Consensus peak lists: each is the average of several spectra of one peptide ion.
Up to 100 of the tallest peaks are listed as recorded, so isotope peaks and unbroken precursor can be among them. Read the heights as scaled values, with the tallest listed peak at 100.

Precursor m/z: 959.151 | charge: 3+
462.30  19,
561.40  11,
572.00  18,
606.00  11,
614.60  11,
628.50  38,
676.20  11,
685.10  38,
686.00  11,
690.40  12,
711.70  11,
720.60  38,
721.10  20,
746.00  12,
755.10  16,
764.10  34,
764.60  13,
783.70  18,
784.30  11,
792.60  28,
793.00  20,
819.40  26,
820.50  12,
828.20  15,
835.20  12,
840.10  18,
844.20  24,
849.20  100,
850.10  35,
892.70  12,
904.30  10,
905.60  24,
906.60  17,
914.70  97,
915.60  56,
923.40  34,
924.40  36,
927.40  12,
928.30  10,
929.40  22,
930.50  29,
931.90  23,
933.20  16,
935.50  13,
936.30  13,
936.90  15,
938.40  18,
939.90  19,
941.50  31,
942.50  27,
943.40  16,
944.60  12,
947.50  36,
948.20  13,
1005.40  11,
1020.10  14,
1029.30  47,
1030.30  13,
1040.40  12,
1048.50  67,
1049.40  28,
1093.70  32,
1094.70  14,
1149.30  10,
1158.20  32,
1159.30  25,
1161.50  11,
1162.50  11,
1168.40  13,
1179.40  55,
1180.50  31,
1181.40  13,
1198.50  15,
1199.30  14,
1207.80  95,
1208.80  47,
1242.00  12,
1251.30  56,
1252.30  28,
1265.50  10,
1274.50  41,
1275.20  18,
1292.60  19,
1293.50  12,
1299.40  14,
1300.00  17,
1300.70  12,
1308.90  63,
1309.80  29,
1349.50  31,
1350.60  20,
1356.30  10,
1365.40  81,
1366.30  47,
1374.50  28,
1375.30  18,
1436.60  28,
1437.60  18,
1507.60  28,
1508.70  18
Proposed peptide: KSIPDTYAEHLIASGLMTQEEVSDIK [99%]
Formula: C125H203N31O44S; Monoisotopic mass: 2874.4321 Da; Order not shown by the fragments: S2-I3, P4-D5, T6-E9
Fragment ions:
mz,ion
849.20,b16²⁺
914.70,b17²⁺
1207.80,b22²⁺
1365.40,b25²⁺
1048.50,y9
1308.90,b24²⁺
1251.30,b23²⁺
1179.40,y10
1029.30,b19²⁺
1274.50,y23²⁺
720.60,b13²⁺
628.50,b11²⁺
947.50,y8
764.10,b14²⁺
1158.20,b21²⁺
1093.70,b20²⁺
1180.50,y10 13C
1349.50,y12
1507.60,y14
1374.50,y25²⁺
792.60,b15²⁺
1049.40,y9 13C
1436.60,y13
819.40,y7
929.40,y8-H2O
462.30,y4
1292.60,y11
572.00,b10²⁺
1508.70,y14 13C
1437.60,y13 13C
1168.40,y21²⁺
690.40,y6
1293.50,y11 13C
820.50,y7 13C
1161.50,y10-H2O
561.40,y5
1005.40,b9

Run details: Sample: Rattus norvegicus. Fragmentation: CID. Fragments were measured at unit resolution, so match them within 0.5 m/z.